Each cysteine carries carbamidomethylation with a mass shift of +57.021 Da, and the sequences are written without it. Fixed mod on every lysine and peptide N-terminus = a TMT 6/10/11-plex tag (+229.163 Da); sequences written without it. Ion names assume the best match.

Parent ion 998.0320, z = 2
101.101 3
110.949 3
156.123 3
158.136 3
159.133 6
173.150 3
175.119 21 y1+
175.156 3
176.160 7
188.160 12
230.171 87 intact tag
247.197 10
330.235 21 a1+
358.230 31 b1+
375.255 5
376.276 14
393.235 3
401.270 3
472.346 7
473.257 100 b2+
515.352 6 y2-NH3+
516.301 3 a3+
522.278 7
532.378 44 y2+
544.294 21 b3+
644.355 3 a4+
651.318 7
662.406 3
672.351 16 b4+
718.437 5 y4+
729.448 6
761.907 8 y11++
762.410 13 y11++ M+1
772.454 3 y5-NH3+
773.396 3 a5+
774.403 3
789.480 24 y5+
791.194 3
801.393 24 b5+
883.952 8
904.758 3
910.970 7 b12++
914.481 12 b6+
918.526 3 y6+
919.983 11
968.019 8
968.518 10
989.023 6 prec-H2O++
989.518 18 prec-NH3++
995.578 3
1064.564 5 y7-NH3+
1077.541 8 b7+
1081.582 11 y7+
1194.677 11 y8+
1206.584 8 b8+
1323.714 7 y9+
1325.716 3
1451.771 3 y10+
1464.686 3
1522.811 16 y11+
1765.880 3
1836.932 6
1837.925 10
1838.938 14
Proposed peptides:
* QDAQELYEAGEKR [confident]
Chemical formula: C80[13C]8H141N21[15N]2O29; Precursor error: +1.0 ppm; Cleavages seen: 11 of 12; From protein: Annexin A4 (Anxa4, P97429); Taxon: Mus musculus; Measured neutral mass: 1994.049 Da; Stretches of unproven order: G10-E11

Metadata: The sample derives from Mus musculus. Recorded for this sample: strain: C57BL/6 background; material: tibialis anterior muscle; health: mixed: healthy and Duchenne muscular dystrophy models; time: 16 weeks of age; multiplexed genotypes: wild type, mdx, mdx52 (3 mice each); fraction: IEF fraction 43. Peptides were produced with trypsin as the protease. The measurements used Q Exactive as the mass spectrometer and HCD for fragmentation.